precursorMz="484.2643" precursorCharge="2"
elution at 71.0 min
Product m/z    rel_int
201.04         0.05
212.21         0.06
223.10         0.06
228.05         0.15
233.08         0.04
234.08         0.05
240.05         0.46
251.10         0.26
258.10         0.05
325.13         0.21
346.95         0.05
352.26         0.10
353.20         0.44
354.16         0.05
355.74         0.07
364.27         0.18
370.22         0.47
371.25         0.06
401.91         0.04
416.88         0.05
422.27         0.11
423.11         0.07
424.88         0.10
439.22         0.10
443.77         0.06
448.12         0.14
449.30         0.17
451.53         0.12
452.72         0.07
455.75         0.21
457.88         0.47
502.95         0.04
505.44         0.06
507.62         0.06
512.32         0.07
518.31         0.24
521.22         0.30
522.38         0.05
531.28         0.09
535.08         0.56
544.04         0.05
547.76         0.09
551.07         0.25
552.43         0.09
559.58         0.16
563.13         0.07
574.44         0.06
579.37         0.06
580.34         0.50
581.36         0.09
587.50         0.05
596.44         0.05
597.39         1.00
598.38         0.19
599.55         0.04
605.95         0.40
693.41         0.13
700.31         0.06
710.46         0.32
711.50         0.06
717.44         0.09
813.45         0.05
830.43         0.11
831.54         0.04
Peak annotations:
597.39	y5
580.34	b5-18 or y5-17
370.22	y3
240.05	b2-18
353.20	b3-18
710.46	y6
693.41	y6-17
830.43	b7-18
424.88	b7^2
352.26	y3-18
717.44	b6-18
579.37	y5-18
711.50	y6 13C
258.10	b2
233.08	y2
Best candidate: EQLNLHLT
Probability: 99%
Modifications: none
Error: +0.6 ppm
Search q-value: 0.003
Source protein: Homocitrate synthase, mitochondrial (lys4, Q9Y823)
Residues: 363-370
Precursor neutral mass: 966.514 Da

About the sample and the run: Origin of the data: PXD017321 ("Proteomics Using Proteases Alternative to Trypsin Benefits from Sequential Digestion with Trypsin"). The sample material stems from Schizosaccharomyces pombe OY26. Sample details: strain: oy26; material: whole cell lysate; extract: in-gel digest with AspN. The proteins had been digested by Asp-N. Fragmentation was carried out by CID, with LTQ Orbitrap Elite as the instrument. MS2 resolution: low (0.5 m/z tolerance).